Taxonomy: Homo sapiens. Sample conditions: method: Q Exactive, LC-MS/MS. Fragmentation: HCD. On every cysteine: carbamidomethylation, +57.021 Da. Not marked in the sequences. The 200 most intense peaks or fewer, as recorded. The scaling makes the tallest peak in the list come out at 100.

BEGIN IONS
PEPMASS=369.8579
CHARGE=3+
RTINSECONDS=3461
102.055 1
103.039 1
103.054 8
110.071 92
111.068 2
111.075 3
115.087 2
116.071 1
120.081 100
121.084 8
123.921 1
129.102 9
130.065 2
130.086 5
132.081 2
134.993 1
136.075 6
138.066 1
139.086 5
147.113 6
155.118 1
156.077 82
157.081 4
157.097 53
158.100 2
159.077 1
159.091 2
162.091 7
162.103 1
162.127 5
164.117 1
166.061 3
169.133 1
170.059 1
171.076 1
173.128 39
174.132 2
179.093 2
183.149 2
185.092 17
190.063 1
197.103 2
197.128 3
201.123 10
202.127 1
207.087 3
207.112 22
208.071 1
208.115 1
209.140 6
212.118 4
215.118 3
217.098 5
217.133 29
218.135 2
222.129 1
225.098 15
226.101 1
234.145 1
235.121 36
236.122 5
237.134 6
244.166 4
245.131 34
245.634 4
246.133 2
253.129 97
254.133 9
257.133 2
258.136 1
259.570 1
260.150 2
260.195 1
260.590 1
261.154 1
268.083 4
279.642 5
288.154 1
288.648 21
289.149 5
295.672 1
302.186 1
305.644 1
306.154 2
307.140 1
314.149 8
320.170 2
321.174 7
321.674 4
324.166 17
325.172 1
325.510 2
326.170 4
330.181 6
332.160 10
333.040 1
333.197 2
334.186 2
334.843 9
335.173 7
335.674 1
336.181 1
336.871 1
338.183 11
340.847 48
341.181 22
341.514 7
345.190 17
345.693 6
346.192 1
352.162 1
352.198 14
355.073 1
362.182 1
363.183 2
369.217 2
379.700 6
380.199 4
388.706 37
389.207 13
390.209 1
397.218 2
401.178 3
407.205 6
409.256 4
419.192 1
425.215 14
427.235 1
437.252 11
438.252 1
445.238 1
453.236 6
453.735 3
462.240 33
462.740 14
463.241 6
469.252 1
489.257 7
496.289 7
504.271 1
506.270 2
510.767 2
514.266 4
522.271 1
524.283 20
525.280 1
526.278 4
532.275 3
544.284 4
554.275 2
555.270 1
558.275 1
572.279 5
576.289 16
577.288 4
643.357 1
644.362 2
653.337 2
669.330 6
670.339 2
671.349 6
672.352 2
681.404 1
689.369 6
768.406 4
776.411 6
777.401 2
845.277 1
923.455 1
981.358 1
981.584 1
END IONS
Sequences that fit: {"SPFSLSHVPH": 0.99}
PTMs: none | Elemental formula: C51H74N14O14 | Calculated mass: 1106.5509 Da | Precursor error: +0.9 ppm | Cleavages seen: 9 of 9 | From protein: Glycogen [starch] synthase, liver (GYS2, P54840) | Precursor neutral mass: 1106.552 Da | Residues the ladder does not order: none
Annotated peaks:
H immonium: 110.071
H immonium 13C: 111.075
F immonium: 120.081
F immonium 13C: 121.084
y1-H2O: 138.066
y1: 156.077
y1 13C: 157.081
a2: 157.097
a2 13C: 158.100
int VP-CO: 169.133
int SL-CO: 173.128
int SL-CO 13C: 174.132
b2: 185.092
int SH-CO: 197.103
int VP: 197.128
int SL: 201.123
int SL 13C: 202.127
int SH-H2O: 207.087
int HV-CO: 209.140
int SH: 225.098
int SH 13C: 226.101
int HV: 237.134
y4++: 245.131
y4++ 13C: 245.634
y2: 253.129
y2 13C: 254.133
y5-H2O++: 279.642
int SLS: 288.154
y5++: 288.648
y5++ 13C: 289.149
int SHV-H2O: 306.154
b3-H2O: 314.149
int LSH-H2O: 320.170
int SHV: 324.166
int SHV 13C: 325.172
b3: 332.160
y3-H2O: 334.186
y6-H2O++: 336.181
int LSH: 338.183
y9+++: 340.847
y9+++ 13C: 341.181
y9+++ 13C2: 341.514
y6++: 345.190
y6++ 13C: 345.693
y6++ 13C2: 346.192
y3: 352.198
y7-H2O++: 379.700
y7-H2O++ 13C: 380.199
y7++: 388.706
y7++ 13C: 389.207
b4-H2O: 401.178
b4: 419.192
int SLSH: 425.215
int LSHV: 437.252
int LSHV 13C: 438.252
y8-H2O++: 453.236
y8-H2O++ 13C: 453.735
y8++: 462.240
y8++ 13C: 462.740
y8++ 13C2: 463.241
y4: 489.257
y9++: 510.767
b5-H2O: 514.266
b5: 532.275
y5-H2O: 558.275
y5: 576.289
y5 13C: 577.288
int PFSLSH: 669.330
int PFSLSH 13C: 670.339
y6: 689.369
y7: 776.411